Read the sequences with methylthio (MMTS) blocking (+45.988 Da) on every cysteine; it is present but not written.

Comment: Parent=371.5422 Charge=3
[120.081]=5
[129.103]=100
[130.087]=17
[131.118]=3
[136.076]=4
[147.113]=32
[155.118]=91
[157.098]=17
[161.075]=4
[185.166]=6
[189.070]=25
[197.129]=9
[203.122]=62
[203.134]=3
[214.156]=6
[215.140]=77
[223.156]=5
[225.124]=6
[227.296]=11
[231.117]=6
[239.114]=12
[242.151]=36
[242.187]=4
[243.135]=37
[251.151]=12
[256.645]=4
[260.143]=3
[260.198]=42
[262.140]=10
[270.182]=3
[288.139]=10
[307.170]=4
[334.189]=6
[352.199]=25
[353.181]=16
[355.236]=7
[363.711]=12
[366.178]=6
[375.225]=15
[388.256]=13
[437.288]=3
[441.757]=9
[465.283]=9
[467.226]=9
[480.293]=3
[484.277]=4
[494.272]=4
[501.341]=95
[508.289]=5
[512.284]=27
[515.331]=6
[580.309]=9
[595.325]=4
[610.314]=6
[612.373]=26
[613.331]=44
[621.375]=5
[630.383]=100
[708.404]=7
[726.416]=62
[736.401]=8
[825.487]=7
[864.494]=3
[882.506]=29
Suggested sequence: VMGVLTHLDK 0.99
Modified residues: none | Error: -1.1 ppm | Explained intensity: 42% | Bond coverage: 8 of 9 | Precursor neutral mass: 1111.605 Da
Peaks accounted for: y1 +K (147.113), y2 +D (262.140), y3 +L (375.225), y4 +H (512.284), y4++ (256.645), y5 +T (613.331), y5++ (307.170), y6 +L (726.416), y6++ (363.711), y7 +V (825.487), y8 +G (882.506), y8++ (441.757), b2 +VM (231.117), b3 +G (288.139), y1-H2O (129.103), y1-NH3 (130.087), y4-H2O (494.272), y5-H2O (595.325), y6-H2O (708.404), y8-H2O (864.494), a2 (203.122), a3 (260.143), int. GVL (270.182), int. LTH-H2O (334.189), int. LTH (352.199), int. HLD (366.178), int. LTHL (465.283), int. THLD (467.226)

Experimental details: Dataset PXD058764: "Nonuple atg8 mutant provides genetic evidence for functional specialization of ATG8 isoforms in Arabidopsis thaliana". Organism: Arabidopsis thaliana. Recorded for this sample: strain: Col-0; material: seedlings, 7-day-old; extract: streptavidin pull-down of biotinylated proteins, on-bead trypsin digest. Digestion protease: trypsin. Run on Orbitrap Exploris 480, fragmented with HCD.